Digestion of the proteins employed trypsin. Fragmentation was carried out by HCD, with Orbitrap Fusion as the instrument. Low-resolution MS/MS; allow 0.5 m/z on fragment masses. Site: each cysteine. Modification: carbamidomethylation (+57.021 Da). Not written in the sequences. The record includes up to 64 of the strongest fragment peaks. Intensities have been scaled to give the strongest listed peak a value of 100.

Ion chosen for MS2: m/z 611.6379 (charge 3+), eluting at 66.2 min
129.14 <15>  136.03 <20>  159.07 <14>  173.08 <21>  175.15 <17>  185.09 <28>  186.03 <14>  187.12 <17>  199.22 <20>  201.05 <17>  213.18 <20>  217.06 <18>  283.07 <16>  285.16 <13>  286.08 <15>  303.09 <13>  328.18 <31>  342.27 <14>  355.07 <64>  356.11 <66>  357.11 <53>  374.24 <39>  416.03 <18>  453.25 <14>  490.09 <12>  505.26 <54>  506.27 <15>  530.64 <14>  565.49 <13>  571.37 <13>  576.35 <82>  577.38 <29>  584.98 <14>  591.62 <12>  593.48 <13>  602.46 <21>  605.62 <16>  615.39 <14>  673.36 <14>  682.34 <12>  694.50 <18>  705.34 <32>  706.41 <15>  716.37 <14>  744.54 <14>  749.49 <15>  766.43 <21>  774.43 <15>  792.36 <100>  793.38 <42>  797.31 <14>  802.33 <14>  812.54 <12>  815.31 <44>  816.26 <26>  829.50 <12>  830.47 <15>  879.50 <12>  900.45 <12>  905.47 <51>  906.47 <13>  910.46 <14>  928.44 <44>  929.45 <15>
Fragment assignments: y1 +R 175.15; y2 +Q 303.09; y3 +A 374.24; y4 +M 505.26; y5 +A 576.35; y6 +E 705.34; y7 +S 792.36; y8 +L 905.47; y8^2 453.25; b2 +VL 213.18; b3 +D 328.18; b9 815.31; b10 +I 928.44; y2-H2O 285.16; y3-H2O 356.11; b10-H2O 910.46; a2 185.09; a7 673.36; y4 isotope 506.27; y5 isotope 577.38; y6 isotope 706.41; y7 isotope 793.38; b9 isotope 816.26; y8 isotope 906.47; b10 isotope 929.45
Match: VLDVGCGGGILSEAMAQR
Chance of being right: 0.99
Elemental formula: C75H129N23O26S2 | Error: -0.1 ppm | Matched intensity: 55% | Bond coverage: 11 of 17